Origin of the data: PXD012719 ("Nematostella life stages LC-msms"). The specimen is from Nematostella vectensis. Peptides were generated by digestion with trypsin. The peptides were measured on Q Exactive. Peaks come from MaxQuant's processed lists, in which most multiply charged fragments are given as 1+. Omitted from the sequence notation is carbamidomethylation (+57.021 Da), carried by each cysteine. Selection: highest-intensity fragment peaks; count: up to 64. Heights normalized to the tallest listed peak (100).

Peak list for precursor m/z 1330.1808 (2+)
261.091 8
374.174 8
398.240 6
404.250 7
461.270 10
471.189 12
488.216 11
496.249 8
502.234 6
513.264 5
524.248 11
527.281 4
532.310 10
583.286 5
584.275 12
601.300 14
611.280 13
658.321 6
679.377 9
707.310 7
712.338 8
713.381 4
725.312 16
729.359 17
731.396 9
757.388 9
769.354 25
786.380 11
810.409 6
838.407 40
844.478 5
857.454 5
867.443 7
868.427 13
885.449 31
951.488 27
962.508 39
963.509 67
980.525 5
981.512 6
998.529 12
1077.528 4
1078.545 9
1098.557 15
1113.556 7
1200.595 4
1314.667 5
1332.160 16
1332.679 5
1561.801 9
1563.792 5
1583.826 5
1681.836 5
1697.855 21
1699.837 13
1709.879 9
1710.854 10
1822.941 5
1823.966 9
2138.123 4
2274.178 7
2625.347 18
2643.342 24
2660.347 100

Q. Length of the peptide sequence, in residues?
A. The peptide is 25 residues long.

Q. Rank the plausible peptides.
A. DISAHSNIIFSNGLLDPWFAGGVTK
Confidence: 99%

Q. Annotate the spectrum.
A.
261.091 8 n/a
374.174 8 n/a
398.240 6 int NGLL
404.250 7 y(4)
461.270 10 y(5)
471.189 12 n/a
488.216 11 n/a
496.249 8 a(5)
502.234 6 n/a
513.264 5 n/a
524.248 11 b(5)
527.281 4 n/a
532.310 10 y(6)
583.286 5 a(6)
584.275 12 n/a
601.300 14 n/a
611.280 13 b(6)
658.321 6 n/a
679.377 9 y(7)
707.310 7 b(7)-H2O
712.338 8 n/a
713.381 4 n/a
725.312 16 b(7)
729.359 17 n/a
731.396 9 n/a
757.388 9 n/a
769.354 25 n/a
786.380 11 n/a
810.409 6 a(8)
838.407 40 b(8)
844.478 5 n/a
857.454 5 n/a
867.443 7 n/a
868.427 13 n/a
885.449 31 n/a
951.488 27 b(9)
962.508 39 y(9)
963.509 67 n/a
980.525 5 n/a
981.512 6 n/a
998.529 12 n/a
1077.528 4 y(10)
1078.545 9 n/a
1098.557 15 b(10)
1113.556 7 n/a
1200.595 4 n/a
1314.667 5 n/a
1332.160 16 n/a
1332.679 5 n/a
1561.801 9 y(15)
1563.792 5 n/a
1583.826 5 n/a
1681.836 5 n/a
1697.855 21 b(16)
1699.837 13 n/a
1709.879 9 n/a
1710.854 10 n/a
1822.941 5 n/a
1823.966 9 n/a
2138.123 4 n/a
2274.178 7 n/a
2625.347 18 n/a
2643.342 24 n/a
2660.347 100 n/a

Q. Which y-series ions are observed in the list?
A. y4, y5, y6, y7, y9, y10 and y15.

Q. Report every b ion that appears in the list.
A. b5, b6, b7, b8, b9, b10 and b16.

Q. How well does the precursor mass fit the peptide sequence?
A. Computed m/z 1330.1794, giving +1.1 ppm error.